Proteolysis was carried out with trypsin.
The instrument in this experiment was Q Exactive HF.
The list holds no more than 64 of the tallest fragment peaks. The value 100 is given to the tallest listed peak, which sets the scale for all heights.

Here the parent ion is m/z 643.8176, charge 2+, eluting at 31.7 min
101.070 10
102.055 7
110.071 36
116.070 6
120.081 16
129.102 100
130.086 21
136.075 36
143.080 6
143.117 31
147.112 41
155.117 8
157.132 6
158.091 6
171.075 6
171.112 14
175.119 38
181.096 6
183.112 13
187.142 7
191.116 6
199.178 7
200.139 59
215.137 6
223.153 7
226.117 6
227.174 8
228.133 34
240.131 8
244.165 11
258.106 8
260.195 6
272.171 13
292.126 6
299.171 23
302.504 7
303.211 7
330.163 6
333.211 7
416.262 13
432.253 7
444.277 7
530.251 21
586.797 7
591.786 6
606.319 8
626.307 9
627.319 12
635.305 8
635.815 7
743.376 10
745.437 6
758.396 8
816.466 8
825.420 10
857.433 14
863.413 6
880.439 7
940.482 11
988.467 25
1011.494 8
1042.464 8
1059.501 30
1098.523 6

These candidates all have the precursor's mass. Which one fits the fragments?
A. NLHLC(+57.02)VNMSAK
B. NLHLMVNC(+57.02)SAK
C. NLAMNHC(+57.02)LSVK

NLAMNHC(+57.02)LSVK, labeled C. Ion types: b and y; matched: 5 for A, 5 for B and 11 for C.

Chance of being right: 90%
Identified fragments: H immonium = 110.071 | y1-H2O = 129.102 | y1-NH3 = 130.086 | y1 = 147.112 | a2 = 200.139 | b2 = 228.133 | b3 = 299.171 | y3 = 333.211 | y9(2+) = 530.251 | y10(2+) = 586.797 | y5 = 606.319 | prec-NH3(2+) = 635.305 | y6 = 743.376 | y7 = 857.433 | y8 = 988.467 | y9-NH3 = 1042.464 | y9 = 1059.501